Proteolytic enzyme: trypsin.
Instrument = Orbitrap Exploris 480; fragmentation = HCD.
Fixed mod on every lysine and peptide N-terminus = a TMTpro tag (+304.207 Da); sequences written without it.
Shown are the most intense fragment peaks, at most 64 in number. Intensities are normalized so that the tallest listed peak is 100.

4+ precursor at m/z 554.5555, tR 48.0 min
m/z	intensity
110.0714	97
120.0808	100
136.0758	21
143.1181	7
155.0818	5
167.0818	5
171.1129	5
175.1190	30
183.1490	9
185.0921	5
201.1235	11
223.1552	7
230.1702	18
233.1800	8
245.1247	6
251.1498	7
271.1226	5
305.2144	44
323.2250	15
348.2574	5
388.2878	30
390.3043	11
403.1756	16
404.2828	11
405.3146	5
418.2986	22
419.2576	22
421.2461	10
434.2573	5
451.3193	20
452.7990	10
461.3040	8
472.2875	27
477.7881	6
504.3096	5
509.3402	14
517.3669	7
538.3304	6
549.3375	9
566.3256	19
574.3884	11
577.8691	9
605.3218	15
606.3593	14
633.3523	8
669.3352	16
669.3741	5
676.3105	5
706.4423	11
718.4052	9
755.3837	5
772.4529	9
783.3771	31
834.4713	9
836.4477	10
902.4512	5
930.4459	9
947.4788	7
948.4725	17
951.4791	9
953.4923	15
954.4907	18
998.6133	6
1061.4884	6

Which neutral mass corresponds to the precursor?
Applying (m/z − 1.00728) × 4 yields 2214.193 Da.

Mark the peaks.
y1+ +R (175.1190), y4+ +PIS (472.2875), y5++ +K (452.7990), y6++ +L (509.3402), y7++ +H (577.8691), b2+ +GG (419.2576), b3+ +F (566.3256), b4+ +C (669.3352), b5+ +N (783.3771), b6+ +F (930.4459), b7+ +M (1061.4884), y2-NH3+ (245.1247), a3+ (538.3304), a5+ (755.3837), a6+ (902.4512), int(IS) (201.1235), int(HL-CO) (223.1552), int(HL) (251.1498), imm. H (110.0714), imm. F (120.0808), intact tag (305.2144)

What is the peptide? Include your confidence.
#1 GGFCNFMHLKPISR (prob. 0.99)

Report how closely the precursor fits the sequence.
Taking 554.5586 as the calculated m/z, the error equals -5.5 ppm.

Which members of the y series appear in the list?
y1, y4, y5, y6 and y7.

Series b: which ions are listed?
b2, b3, b4, b5, b6 and b7.